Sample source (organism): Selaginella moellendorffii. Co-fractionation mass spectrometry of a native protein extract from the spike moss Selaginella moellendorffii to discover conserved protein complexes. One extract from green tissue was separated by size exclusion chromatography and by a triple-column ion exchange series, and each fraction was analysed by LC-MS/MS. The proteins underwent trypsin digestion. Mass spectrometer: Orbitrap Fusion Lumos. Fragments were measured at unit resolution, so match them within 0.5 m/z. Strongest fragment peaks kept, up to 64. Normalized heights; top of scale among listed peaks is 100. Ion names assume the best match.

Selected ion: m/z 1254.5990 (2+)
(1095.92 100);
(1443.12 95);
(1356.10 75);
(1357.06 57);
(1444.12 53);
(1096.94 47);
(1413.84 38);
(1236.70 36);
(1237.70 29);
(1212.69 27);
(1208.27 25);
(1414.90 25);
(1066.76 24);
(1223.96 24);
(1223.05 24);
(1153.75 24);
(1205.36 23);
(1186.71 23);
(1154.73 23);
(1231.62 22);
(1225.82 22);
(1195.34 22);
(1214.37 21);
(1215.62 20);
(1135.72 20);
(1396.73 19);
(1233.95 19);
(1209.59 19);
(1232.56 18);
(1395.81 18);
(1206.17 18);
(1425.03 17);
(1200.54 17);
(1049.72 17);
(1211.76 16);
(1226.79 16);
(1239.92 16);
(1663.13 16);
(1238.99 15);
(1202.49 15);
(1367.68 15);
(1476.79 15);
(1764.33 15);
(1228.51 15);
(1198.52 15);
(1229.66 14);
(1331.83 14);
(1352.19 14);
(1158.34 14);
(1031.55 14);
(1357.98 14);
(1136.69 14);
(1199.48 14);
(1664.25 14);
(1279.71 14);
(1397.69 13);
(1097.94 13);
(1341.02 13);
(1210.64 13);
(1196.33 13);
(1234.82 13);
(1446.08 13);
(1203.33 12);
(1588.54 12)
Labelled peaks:
b10-NH3	1049.72
b10	1066.76
y10	1095.92
y10 iso1	1096.94
b11-H2O	1135.72
b11	1153.75
y12	1356.10
y12 iso1	1357.06
b13-H2O	1395.81
b13	1413.84
b13 iso1	1414.90
y13-H2O	1425.03
y13	1443.12
y13 iso1	1444.12
y15	1663.13
y15 iso1	1664.25
y16	1764.33
Peptide call: DGDVNDETGYSPYPGNINQLVLK (prob. 45%); alternatively anything else (prob. 55%)
Observed mass: 2507.183 Da